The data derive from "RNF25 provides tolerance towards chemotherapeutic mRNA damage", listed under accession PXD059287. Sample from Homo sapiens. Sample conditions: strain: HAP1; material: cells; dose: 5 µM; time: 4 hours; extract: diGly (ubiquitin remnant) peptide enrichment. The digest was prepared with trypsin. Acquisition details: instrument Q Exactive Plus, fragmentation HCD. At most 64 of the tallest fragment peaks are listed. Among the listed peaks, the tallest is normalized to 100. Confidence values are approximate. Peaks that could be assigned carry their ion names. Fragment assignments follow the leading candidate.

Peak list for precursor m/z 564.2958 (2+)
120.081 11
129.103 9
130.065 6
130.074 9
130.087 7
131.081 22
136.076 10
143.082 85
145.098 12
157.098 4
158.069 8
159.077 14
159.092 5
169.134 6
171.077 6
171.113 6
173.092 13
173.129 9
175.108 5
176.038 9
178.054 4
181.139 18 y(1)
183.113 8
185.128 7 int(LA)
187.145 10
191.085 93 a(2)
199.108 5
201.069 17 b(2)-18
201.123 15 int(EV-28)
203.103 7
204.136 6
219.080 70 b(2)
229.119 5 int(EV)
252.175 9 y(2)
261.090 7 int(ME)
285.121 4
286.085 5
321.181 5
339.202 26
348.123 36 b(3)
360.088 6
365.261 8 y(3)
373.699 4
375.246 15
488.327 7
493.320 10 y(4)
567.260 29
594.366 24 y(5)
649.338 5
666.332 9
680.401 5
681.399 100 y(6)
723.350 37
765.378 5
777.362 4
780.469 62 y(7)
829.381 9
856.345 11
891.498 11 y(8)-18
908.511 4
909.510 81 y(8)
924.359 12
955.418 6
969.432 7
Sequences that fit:
1) SMEVSTQLAR[+6.0201], probability 0.99
Modifications: a heavy SILAC label on R10; Elemental formula: C39[13C]6H80N14O17S; Calculated monoisotopic mass: 1126.5748 Da; Precursor mass error: +2.0 ppm; Backbone bonds with an ion: 8 of 9; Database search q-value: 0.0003; From protein: Structural maintenance of chromosomes protein 3 (SMC3, Q9UQE7); Residues: 635-644; Order not shown by the fragments: S1-M2